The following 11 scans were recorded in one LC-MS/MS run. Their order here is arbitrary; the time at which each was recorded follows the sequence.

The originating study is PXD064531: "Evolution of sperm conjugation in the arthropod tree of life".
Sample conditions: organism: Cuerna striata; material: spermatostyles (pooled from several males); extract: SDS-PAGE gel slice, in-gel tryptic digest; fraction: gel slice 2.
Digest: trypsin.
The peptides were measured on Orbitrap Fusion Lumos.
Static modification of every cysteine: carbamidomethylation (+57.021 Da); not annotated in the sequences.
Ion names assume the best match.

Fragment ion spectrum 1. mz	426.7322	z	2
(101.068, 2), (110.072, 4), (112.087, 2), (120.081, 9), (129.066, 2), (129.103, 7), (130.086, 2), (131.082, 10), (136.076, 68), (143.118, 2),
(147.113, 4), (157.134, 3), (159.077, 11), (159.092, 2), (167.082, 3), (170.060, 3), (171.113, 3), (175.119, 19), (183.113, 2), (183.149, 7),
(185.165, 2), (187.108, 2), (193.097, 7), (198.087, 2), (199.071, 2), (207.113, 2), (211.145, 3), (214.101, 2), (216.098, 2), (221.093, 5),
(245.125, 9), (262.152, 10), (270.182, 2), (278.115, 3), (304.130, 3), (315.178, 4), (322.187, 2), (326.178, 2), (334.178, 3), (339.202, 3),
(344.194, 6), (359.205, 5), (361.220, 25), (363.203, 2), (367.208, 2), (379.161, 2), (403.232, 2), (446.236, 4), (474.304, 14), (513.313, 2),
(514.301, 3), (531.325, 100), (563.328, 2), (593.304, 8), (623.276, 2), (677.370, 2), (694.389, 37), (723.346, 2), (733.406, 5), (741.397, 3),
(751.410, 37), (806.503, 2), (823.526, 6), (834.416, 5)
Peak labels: 175.12 (y1+) | 262.15 (y2+) | 361.22 (y3+) | 474.30 (y4+) | 531.33 (y5+) | 694.39 (y6+) | 751.41 (y7+) | 159.08 (b2+) | 379.16 (b4+) | 245.13 (y2-NH3+) | 344.19 (y3-NH3+) | 513.31 (y5-H2O+) | 514.30 (y5-NH3+) | 733.41 (y7-H2O+) | 304.13 (b3-H2O+) | 131.08 (a2+) | 143.12 (int GI-CO) | 171.11 (int GI) | 187.11 (int VS) | 193.10 (int GY-CO) | 221.09 (int GY) | 270.18 (int GIV) | 278.12 (int GYG) | 334.18 (int YGI) | 112.09 (imm. R-NH3) | 136.08 (imm. Y)
Best match: TGYGIVSR
Estimated probability: 99%
Recorded at 44.6 min

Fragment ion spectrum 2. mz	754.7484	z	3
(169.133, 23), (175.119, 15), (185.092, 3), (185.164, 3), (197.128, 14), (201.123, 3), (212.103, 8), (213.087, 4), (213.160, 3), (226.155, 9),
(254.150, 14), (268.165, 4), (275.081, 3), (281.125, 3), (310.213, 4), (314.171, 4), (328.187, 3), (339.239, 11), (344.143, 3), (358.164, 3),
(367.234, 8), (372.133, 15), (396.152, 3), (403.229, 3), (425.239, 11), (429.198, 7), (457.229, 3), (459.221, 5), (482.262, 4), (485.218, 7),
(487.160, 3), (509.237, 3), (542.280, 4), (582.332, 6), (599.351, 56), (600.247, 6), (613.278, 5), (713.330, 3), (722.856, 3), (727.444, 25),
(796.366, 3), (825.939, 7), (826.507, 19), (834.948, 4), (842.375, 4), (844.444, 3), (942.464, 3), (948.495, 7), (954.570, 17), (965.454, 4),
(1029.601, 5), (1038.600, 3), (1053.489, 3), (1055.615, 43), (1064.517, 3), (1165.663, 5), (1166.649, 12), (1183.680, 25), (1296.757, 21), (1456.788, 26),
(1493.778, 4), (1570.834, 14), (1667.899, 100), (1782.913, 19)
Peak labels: 175.12 (y1+) | 403.23 (y3+) | 599.35 (y5+) | 727.44 (y6+) | 826.51 (y7+) | 954.57 (y8+) | 1055.62 (y9+) | 1183.68 (y10+) | 1296.76 (y11+) | 1456.79 (y12+) | 1570.83 (y13+) | 1667.90 (y14+) | 1782.91 (y15+) | 948.50 (y16++) | 268.17 (b3+) | 367.23 (b4+) | 1038.60 (y9-NH3+) | 1165.66 (y10-H2O+) | 1166.65 (y10-NH3+) | 825.94 (y14-NH3++) | 339.24 (a4+) | 169.13 (int PV-CO) | 185.09 (int DP-CO) | 185.16 (int VL-CO) | 197.13 (int PV) | 212.10 (int PN) | 213.09 (int DP) | 213.16 (int VL) | 226.16 (int KP) | 254.15 (int GPV) | 275.08 (int NC) | 310.21 (int PVL) | 328.19 (int VLD) | 372.13 (int PNC) | 425.24 (int PVLD) | 485.22 (int PNCI) | 487.16 (int DPNC) | 613.28 (int PNCIQ)
Best match: IGPVLDPNCIQTQVKPVLDR
Estimated probability: 99%
Recorded at 83.5 min

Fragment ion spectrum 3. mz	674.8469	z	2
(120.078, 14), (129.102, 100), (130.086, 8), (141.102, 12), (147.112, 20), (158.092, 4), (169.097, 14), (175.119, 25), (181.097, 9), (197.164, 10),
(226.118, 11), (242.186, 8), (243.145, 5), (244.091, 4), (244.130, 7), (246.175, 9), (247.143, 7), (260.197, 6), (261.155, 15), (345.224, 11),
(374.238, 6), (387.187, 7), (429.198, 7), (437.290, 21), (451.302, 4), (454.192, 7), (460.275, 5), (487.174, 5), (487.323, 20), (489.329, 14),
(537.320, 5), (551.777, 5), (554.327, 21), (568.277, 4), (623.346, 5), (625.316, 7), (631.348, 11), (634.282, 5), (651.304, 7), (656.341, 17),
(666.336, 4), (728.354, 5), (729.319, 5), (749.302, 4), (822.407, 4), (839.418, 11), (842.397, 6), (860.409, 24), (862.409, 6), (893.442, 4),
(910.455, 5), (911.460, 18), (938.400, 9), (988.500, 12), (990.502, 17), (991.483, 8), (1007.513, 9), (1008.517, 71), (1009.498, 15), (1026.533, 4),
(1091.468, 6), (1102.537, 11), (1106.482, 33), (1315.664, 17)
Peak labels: 147.11 (y1+) | 261.16 (y2+) | 374.24 (y3+) | 860.41 (y7+) | 988.50 (y8+) | 1102.54 (y9+) | 551.78 (y9++) | 625.32 (y10++) | 247.14 (b2+) | 129.10 (y1-H2O+) | 130.09 (y1-NH3+) | 243.15 (y2-H2O+) | 244.13 (y2-NH3+) | 728.35 (y6-NH3+) | 842.40 (y7-H2O+) | 666.34 (precursor-NH3++)
Best match: VFNKDQNEINK
Estimated probability: 99%
Recorded at 31.4 min

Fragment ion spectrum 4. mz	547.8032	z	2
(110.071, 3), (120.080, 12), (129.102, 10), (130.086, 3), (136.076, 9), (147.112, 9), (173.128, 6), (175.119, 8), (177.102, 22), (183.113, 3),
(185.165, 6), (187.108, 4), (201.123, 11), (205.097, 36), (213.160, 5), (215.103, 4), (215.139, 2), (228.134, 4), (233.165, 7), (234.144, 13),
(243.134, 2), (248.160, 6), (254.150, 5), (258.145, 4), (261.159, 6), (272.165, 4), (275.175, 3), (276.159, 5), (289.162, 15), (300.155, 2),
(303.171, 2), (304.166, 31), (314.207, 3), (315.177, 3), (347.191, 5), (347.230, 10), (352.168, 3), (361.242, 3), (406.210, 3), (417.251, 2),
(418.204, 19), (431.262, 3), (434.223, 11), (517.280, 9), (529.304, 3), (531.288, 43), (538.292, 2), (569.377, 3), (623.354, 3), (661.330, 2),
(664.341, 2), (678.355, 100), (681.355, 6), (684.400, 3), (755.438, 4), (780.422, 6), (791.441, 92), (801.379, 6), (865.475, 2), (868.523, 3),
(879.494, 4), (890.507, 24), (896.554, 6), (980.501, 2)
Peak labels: 175.12 (y1+) | 289.16 (y3+) | 418.20 (y4+) | 531.29 (y5+) | 678.36 (y6+) | 791.44 (y7+) | 890.51 (y8+) | 205.10 (b2+) | 304.17 (b3+) | 417.25 (b4+) | 661.33 (y6-NH3+) | 177.10 (a2+) | 185.17 (int VL-CO) | 213.16 (int VL) | 215.14 (int IE-CO) | 233.17 (int LF-CO) | 243.13 (int IE) | 261.16 (int LF) | 300.16 (int IEG) | 120.08 (imm. F)
Best match: GFVLFIEGGR
Estimated probability: 99%
Recorded at 91.0 min

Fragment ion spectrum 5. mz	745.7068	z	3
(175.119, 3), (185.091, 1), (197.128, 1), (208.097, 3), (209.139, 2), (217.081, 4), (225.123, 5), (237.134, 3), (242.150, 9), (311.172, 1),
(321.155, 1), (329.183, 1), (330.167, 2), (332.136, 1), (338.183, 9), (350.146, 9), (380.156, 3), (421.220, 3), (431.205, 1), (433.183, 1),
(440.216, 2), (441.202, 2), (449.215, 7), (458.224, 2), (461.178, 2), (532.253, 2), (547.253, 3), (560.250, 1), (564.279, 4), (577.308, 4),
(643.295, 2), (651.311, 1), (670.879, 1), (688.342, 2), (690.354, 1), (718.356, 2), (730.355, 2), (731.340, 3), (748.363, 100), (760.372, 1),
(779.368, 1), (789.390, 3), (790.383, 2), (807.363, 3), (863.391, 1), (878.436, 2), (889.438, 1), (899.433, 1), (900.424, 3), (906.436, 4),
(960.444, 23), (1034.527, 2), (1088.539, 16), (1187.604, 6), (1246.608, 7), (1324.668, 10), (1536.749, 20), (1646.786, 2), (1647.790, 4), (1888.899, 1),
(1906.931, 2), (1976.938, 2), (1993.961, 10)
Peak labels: 175.12 (y1+) | 338.18 (y2+) | 564.28 (y4+) | 651.31 (y5+) | 748.36 (y6+) | 863.39 (y7+) | 960.44 (y8+) | 1088.54 (y9+) | 1187.60 (y10+) | 1324.67 (y11+) | 1536.75 (y13+) | 1906.93 (y16+) | 1993.96 (y17+) | 242.15 (b2+) | 329.18 (b3+) | 458.22 (b4+) | 321.16 (y2-NH3+) | 449.22 (y3-H2O+) | 547.25 (y4-NH3+) | 730.36 (y6-H2O+) | 731.34 (y6-NH3+) | 1646.79 (y14-H2O+) | 1647.79 (y14-NH3+) | 1976.94 (y17-NH3+) | 225.12 (b2-NH3+) | 311.17 (b3-H2O+) | 440.22 (b4-H2O+) | 441.20 (b4-NH3+) | 185.09 (int PS) | 209.14 (int HV-CO) | 217.08 (int SE) | 237.13 (int HV) | 330.17 (int SEL) | 350.15 (int PDH) | 577.31 (int PDHVK)
Best match: LQSELQPDHVKPDPSPEYR
Estimated probability: 99%
Recorded at 51.4 min

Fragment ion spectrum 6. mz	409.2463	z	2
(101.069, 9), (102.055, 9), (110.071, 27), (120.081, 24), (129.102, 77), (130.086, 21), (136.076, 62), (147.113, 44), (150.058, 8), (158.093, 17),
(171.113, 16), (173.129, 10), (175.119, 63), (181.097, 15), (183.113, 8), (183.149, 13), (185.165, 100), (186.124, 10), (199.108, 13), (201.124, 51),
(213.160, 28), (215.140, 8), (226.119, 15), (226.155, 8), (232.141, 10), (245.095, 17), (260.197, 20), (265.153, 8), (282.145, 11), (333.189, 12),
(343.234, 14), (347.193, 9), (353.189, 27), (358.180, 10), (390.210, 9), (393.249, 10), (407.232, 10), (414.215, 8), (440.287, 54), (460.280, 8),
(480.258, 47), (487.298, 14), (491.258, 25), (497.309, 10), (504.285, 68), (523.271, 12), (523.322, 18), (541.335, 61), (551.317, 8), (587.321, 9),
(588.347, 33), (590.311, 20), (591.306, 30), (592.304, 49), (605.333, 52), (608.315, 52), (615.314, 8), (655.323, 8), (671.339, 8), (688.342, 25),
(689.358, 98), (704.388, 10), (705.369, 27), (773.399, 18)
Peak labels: 147.11 (y1+) | 260.20 (y2+) | 407.23 (y3+) | 504.29 (y4+) | 605.33 (y5+) | 213.16 (b2+) | 129.10 (y1-H2O+) | 130.09 (y1-NH3+) | 343.23 (y3-CH4SO+) | 390.21 (y3-NH3+) | 440.29 (y4-CH4SO+) | 541.34 (y5-CH4SO+) | 587.32 (y5-H2O+) | 393.25 (b4-H2O+) | 185.17 (a2+) | 358.18 (int PM[Oxidation]L)
Best match: LVTPM[Oxidation]LK
Estimated probability: 99%
Recorded at 50.5 min

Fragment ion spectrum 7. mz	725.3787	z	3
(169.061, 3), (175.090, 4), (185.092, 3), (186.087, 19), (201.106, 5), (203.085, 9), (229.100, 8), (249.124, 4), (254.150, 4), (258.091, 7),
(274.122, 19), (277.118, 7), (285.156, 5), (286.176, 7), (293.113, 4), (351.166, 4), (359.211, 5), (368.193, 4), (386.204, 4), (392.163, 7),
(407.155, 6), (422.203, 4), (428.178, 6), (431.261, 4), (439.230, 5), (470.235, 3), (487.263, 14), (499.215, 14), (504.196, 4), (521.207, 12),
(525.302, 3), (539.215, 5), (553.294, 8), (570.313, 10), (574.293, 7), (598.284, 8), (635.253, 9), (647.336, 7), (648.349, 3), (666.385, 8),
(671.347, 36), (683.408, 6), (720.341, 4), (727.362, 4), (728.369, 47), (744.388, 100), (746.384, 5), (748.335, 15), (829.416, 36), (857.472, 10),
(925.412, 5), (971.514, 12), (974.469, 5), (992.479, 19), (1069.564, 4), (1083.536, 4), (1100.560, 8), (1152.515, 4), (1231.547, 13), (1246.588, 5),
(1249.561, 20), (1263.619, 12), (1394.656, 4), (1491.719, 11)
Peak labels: 431.26 (y4+) | 647.34 (y6+) | 744.39 (y7+) | 857.47 (y8+) | 971.51 (y9+) | 1100.56 (y10+) | 1263.62 (y11+) | 1394.66 (y12+) | 1491.72 (y13+) | 186.09 (b2+) | 285.16 (b3+) | 386.20 (b4+) | 683.41 (b7+) | 727.36 (y7-NH3+) | 1083.54 (y10-NH3+) | 1246.59 (y11-NH3+) | 169.06 (b2-NH3+) | 368.19 (b4-H2O+) | 439.23 (b5-H2O+) | 553.29 (b6-NH3+) | 666.39 (b7-NH3+) | 286.18 (int TAL) | 392.16 (int PMY) | 407.16 (int YEN) | 428.18 (int PSEN) | 499.22 (int PSENA) | 521.21 (int PMYE) | 598.28 (int PSENAV) | 635.25 (int PMYEN) | 748.34 (int PMYENL)
Best match: ANVTALLPMYENLPSENAVK
Estimated probability: 99%
Recorded at 96.5 min

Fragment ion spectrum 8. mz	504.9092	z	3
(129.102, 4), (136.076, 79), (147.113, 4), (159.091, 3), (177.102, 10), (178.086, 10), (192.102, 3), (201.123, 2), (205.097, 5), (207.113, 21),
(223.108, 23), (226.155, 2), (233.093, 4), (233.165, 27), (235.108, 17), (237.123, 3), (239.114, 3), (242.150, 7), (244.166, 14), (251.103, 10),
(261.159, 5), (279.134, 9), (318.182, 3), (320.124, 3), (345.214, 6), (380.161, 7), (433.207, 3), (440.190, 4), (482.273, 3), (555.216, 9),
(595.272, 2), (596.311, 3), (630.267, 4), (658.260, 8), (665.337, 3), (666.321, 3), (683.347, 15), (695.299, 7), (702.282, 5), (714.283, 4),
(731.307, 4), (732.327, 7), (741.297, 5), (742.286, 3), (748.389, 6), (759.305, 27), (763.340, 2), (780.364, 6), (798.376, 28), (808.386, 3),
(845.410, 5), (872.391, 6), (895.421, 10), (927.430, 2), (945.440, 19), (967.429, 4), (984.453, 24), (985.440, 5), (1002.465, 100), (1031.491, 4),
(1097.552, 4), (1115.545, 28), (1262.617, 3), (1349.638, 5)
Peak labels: 147.11 (y1+) | 244.17 (y2+) | 345.21 (y3+) | 482.27 (y4+) | 596.31 (y5+) | 683.35 (y6+) | 798.38 (y7+) | 945.44 (y8+) | 1002.47 (y9+) | 1115.55 (y10+) | 1262.62 (y11+) | 1349.64 (y12+) | 251.10 (b2+) | 129.10 (y1-H2O+) | 226.16 (y2-H2O+) | 665.34 (y6-H2O+) | 666.32 (y6-NH3+) | 780.36 (y7-H2O+) | 927.43 (y8-H2O+) | 984.45 (y9-H2O+) | 985.44 (y9-NH3+) | 233.09 (b2-H2O+) | 380.16 (b3-H2O+) | 223.11 (a2+) | 177.10 (int GF-CO) | 205.10 (int GF) | 207.11 (int SF-CO) | 233.17 (int FI-CO) | 235.11 (int SF) | 239.11 (int HT) | 261.16 (int FI) | 318.18 (int FIG) | 320.12 (int GFD) | 440.19 (int SNHT) | 136.08 (imm. Y)
Best match: YSFIGFDSNHTPK
Estimated probability: 99%
Another precursor seems to contribute: ISIFDEER/2 at m/z 504.75, with 201.12 (b2+) | 433.21 (y3+) | 695.30 (y5+) | 808.39 (y6+) | 895.42 (y7+)
Recorded at 67.6 min

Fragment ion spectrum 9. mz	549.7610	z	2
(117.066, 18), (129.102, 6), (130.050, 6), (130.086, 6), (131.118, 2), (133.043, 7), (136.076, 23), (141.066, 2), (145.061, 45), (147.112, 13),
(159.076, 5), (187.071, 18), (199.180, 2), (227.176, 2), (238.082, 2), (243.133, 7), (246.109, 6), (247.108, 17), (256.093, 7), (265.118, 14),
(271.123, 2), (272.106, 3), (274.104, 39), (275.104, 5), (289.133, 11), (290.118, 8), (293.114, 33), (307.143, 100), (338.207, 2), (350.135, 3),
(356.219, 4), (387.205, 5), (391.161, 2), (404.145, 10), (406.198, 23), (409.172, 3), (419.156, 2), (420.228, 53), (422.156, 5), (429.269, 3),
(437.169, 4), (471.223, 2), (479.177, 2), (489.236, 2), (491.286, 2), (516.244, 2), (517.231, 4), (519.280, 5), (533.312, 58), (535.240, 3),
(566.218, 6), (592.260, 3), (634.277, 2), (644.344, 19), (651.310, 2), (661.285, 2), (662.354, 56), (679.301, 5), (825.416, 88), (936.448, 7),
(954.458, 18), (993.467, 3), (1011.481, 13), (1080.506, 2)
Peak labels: 147.11 (y1+) | 307.14 (y2+) | 420.23 (y3+) | 533.31 (y4+) | 662.35 (y5+) | 825.42 (y6+) | 954.46 (y7+) | 1011.48 (y8+) | 145.06 (b2+) | 274.10 (b3+) | 437.17 (b4+) | 679.30 (b6+) | 129.10 (y1-H2O+) | 130.09 (y1-NH3+) | 289.13 (y2-H2O+) | 290.12 (y2-NH3+) | 644.34 (y5-H2O+) | 936.45 (y7-H2O+) | 993.47 (y8-H2O+) | 256.09 (b3-H2O+) | 419.16 (b4-H2O+) | 661.29 (b6-H2O+) | 117.07 (a2+) | 246.11 (a3+) | 409.17 (a4+) | 159.08 (int GE-CO) | 187.07 (int GE) | 199.18 (int LL-CO) | 227.18 (int LL) | 243.13 (int EL) | 265.12 (int EY-CO) | 275.10 (int EY-H2O) | 293.11 (int EY) | 338.21 (int ELL-H2O) | 350.14 (int GEY) | 356.22 (int ELL) | 387.21 (int LLC) | 404.15 (int EYE-H2O) | 406.20 (int YEL) | 422.16 (int EYE) | 479.18 (int GEYE) | 519.28 (int YELL) | 535.24 (int EYEL) | 133.04 (imm. C(cam)) | 136.08 (imm. Y)
Best match: SGEYELLCK
Estimated probability: 99%
Recorded at 57.9 min

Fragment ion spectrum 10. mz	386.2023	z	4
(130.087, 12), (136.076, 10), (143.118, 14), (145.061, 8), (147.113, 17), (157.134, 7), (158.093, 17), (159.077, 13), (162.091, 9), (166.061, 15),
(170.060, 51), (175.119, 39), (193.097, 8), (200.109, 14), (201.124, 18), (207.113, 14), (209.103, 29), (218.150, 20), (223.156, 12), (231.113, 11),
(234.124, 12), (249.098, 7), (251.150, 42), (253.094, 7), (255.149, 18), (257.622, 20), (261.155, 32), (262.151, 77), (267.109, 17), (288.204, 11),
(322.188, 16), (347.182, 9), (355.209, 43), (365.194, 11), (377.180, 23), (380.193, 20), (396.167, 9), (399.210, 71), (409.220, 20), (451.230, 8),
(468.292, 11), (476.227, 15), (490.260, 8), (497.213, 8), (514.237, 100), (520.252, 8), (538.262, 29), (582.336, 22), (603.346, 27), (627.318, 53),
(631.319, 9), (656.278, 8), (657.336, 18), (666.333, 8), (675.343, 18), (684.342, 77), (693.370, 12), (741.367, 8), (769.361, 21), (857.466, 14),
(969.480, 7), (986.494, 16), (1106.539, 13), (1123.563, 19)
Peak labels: 147.11 (y1+) | 218.15 (y2+) | 355.21 (y3+) | 468.29 (y4+) | 582.34 (y5+) | 857.47 (y7+) | 1123.56 (y9+) | 130.09 (y1-NH3+) | 201.12 (y2-NH3+) | 693.37 (y6-NH3+) | 969.48 (y8-NH3+) | 1106.54 (y9-NH3+) | 207.11 (a2+)
Best match: FSALHEFQNLHAK
Estimated probability: 99%
Recorded at 61.7 min

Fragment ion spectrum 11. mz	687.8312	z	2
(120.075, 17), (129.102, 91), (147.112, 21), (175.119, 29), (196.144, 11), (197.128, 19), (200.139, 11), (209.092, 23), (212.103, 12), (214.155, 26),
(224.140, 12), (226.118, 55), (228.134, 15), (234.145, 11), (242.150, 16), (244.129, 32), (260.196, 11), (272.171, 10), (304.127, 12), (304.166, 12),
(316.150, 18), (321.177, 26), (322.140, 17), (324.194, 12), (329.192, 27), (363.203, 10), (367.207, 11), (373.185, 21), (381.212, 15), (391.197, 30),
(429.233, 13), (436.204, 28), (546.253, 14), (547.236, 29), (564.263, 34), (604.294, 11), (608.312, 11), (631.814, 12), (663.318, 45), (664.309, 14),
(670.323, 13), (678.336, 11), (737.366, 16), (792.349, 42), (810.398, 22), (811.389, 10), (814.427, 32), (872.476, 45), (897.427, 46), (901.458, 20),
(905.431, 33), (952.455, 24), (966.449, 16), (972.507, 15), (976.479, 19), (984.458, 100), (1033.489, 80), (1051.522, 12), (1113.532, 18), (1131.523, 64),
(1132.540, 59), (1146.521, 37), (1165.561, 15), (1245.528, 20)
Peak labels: 147.11 (y1+) | 234.15 (y2+) | 321.18 (y3+) | 436.20 (y4+) | 564.26 (y5+) | 810.40 (y7+) | 897.43 (y8+) | 984.46 (y9+) | 1131.52 (y10+) | 244.13 (b2+) | 391.20 (b3+) | 811.39 (b7+) | 129.10 (y1-H2O+) | 546.25 (y5-H2O+) | 547.24 (y5-NH3+) | 966.45 (y9-H2O+) | 1113.53 (y10-H2O+) | 226.12 (b2-H2O+) | 373.19 (b3-H2O+) | 363.20 (a3+) | 304.13 (int FSS-H2O) | 322.14 (int FSS)
Best match: DKFSSFVQDSSK
Estimated probability: 99%
Recorded at 55.2 min